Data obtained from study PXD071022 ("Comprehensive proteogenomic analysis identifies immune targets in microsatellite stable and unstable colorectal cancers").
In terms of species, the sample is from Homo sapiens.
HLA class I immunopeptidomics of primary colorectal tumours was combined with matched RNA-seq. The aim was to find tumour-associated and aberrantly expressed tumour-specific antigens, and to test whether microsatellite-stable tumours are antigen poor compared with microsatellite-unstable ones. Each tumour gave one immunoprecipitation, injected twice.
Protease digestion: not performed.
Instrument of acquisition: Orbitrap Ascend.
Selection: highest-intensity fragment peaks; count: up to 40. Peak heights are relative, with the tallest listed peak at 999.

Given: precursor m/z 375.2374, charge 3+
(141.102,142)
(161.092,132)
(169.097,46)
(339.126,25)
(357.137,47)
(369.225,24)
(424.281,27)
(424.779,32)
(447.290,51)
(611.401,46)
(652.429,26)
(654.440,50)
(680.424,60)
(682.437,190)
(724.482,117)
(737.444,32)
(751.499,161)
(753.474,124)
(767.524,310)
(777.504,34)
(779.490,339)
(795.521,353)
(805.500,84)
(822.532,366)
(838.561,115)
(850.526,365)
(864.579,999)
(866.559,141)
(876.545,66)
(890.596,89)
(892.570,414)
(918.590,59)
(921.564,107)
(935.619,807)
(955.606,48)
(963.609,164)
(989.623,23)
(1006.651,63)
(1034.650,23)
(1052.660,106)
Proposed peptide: APAGRKVGLIAA
Certainty: firm
Theoretical neutral mass: 1122.6873 Da
Error: +2.7 ppm
Intensity explained: 38%
Cleavages seen: 7 of 11
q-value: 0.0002
Protein match: Large ribosomal subunit protein uL2 (RPL8, P62917)
Stretches of unproven order: A3-V7
Peaks accounted for: a10 at 935.619; a9 at 822.532; b9 at 850.526; b10 at 963.609; a2 at 141.102; y2 at 161.092; y11 at 1052.660; a11 at 1006.651; b7 at 680.424; y10 at 955.606; b2 at 169.097; b8 at 737.444; a7 at 652.429; b8²⁺ at 369.225; b11 at 1034.650